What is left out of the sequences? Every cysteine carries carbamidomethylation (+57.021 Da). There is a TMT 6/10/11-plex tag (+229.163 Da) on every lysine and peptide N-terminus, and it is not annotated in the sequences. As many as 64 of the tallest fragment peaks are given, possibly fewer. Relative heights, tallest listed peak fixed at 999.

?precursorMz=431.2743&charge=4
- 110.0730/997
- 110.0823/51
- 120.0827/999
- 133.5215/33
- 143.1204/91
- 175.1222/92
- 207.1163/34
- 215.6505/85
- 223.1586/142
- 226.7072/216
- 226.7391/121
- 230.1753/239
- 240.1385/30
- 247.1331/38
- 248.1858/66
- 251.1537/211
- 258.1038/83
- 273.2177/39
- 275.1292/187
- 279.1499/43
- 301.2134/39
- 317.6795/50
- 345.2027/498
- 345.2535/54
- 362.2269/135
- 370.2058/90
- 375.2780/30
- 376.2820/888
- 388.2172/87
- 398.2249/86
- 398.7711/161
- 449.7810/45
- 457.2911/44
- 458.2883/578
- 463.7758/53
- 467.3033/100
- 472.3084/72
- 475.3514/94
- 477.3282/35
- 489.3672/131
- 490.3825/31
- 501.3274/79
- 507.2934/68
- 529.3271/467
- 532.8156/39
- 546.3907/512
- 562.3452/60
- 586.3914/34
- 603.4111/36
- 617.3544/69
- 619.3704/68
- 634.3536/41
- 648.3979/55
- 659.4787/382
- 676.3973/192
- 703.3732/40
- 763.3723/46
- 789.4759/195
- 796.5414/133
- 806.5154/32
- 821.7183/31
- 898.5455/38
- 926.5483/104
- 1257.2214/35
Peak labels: [(376.2820, "y(1) +K"), (489.3672, "y(2) +I"), (546.3907, "y(3) +G"), (659.4787, "y(4) +L"), (796.5414, "y(5) +H"), (398.7711, "y(5)(2+)"), (467.3033, "y(6)(2+) +H"), (345.2027, "b(1) +D"), (458.2883, "b(2) +I"), (529.3271, "b(3) +A"), (676.3973, "b(4) +F"), (789.4759, "b(5) +L"), (926.5483, "b(6) +H"), (463.7758, "b(6)(2+)"), (617.3544, "b(9)(2+) +HLG"), (501.3274, "a(3)"), (648.3979, "a(4)"), (898.5455, "a(6)"), (223.1586, "internal-LH-CO"), (247.1331, "internal-HH-CO"), (251.1537, "internal-LH"), (275.1292, "internal-HH"), (388.2172, "internal-LHH"), (398.2249, "internal-FLH"), (110.0730, "immonium H"), (120.0827, "immonium F"), (230.1753, "whole tag")]
ID: DIAFLHHLGIK
Reliability: firm
Formula: C76[13C]8H134N18[15N]2O18
Mass error: +16.6 ppm
Matched intensity: 77%
Residues whose order the peaks leave open: none

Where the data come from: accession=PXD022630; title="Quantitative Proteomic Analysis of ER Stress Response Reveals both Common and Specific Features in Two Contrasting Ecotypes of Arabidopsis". In terms of species, the sample is from Arabidopsis thaliana. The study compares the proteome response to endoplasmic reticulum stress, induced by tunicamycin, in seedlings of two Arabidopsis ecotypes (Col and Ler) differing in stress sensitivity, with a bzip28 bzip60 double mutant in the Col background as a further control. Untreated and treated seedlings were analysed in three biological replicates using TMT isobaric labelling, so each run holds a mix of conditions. Recorded for this sample: material: whole seedlings. The protease used was trypsin. Spectra were recorded on Q Exactive using HCD fragmentation.